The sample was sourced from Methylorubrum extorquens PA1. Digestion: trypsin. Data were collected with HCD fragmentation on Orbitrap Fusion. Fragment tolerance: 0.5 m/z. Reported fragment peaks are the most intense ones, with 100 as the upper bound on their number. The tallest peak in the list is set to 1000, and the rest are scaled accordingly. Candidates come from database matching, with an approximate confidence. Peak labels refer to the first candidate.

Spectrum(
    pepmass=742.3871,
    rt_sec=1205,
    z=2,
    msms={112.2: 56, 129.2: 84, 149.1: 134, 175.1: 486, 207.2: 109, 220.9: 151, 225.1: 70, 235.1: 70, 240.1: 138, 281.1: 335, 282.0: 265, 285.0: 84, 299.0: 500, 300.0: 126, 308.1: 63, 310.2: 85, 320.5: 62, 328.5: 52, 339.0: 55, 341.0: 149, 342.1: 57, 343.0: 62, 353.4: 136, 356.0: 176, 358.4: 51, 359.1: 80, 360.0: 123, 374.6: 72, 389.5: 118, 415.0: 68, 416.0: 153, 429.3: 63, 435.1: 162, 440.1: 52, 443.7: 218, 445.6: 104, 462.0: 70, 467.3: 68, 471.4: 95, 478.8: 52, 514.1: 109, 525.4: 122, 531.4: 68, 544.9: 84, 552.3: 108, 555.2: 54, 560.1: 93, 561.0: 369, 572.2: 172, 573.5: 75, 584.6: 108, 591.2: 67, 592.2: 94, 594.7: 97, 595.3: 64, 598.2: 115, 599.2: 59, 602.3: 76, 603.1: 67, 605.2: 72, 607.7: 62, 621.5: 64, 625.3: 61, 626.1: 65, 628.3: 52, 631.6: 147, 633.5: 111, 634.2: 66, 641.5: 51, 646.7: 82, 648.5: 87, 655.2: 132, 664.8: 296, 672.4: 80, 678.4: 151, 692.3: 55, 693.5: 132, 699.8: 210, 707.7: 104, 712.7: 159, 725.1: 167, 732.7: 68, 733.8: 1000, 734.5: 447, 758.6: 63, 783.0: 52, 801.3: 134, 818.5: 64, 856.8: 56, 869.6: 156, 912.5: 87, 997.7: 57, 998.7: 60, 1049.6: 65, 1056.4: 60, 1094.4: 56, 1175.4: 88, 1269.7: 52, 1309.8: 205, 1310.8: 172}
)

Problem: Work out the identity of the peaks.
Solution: 175.1 y1 +R; 572.2 y5; 443.7 y8^2+ +KGE; 1049.6 y9 +Y; 525.4 y9^2+; 561.0 y10^2+ +A; 625.3 y11^2+ +E; 235.1 b2 +AY; 435.1 b4 +EA; 598.2 b5 +Y; 912.5 b8 +KGE; 1309.8 b12; 555.2 y5-17; 207.2 a2; 733.8 precursor-18^2+; 599.2 b5 isotope; 1310.8 b12 isotope

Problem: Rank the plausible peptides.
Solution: AYEAYKGEIAGRR (confidence 99%)

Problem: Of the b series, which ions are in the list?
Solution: b2, b4, b5, b8 and b12.